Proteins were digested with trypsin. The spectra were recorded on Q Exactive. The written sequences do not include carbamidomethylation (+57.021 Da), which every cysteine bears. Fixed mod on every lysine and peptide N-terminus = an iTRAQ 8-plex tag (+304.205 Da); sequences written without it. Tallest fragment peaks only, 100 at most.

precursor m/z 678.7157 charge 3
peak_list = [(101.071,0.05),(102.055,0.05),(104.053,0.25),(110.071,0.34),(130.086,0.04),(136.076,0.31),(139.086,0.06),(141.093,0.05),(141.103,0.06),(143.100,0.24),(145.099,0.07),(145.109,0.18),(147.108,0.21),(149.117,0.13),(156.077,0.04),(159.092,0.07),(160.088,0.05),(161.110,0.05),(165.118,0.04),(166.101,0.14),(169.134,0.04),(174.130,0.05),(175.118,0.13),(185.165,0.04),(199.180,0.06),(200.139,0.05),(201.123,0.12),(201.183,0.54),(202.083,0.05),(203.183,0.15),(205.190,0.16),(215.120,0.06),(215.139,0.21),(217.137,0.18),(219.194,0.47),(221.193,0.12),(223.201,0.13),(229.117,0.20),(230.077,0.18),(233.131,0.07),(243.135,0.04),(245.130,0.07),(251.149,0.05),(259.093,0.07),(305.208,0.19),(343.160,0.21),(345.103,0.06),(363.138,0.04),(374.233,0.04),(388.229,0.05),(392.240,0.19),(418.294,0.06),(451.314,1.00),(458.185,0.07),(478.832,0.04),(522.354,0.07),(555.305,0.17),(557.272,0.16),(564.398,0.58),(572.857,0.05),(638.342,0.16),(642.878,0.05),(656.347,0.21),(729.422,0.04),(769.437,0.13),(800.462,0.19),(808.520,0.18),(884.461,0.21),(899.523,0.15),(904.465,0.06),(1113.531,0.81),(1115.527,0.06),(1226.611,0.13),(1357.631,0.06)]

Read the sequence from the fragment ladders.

From precursor m/z 678.7157 and charge 3+, the neutral mass comes to 2033.125 Da.

The y series is read from the C-terminus and starts from water plus a proton (19.018):
y1 451.314: +432.296 = K(+304.21)
y2 564.398: +113.084 = L/I
y4 808.520: +244.122 = maybe F + P, or L/I + M; order not shown
Between the last y ion and the whole peptide (MH+): 1225.61 = a gap of unknown composition

The b-ion series, read from the N-terminus, with a start of 1.007 (one proton):
b1 392.240: +391.233 = S with the terminal +304.21
b2 555.305: +163.065 = Y
b3 656.347: +101.042 = T
b4 769.437: +113.090 = L/I
b5 884.461: +115.024 = D
b7 1113.531: +229.070 = maybe D + N; order not shown
b8 1226.611: +113.080 = L/I

Together the steps give SYTLD{229.070}L{244.122}LK, with each open stretch written as its mass. L stands for leucine or isoleucine, which have the same mass.

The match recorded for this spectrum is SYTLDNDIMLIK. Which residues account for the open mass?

229.070 = ND (calculated 229.070)
244.122 = ML (calculated 244.125)
Whole peptide: calculated 2033.133 Da, measured 2033.125.

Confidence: confident
Assignments:
ion	m/z
Imm-M	104.053
Imm-Y	136.076
tag ion	305.208
int(LDN)	343.160
int(DND)	345.103
b_1	392.240
y_1	451.314
int(LDND)	458.185
b_2	555.305
y_2	564.398
b_3-H2O	638.342
b_3	656.347
b_4	769.437
y_4	808.520
b_5	884.461
b_7	1113.531
b_8	1226.611
b_9	1357.631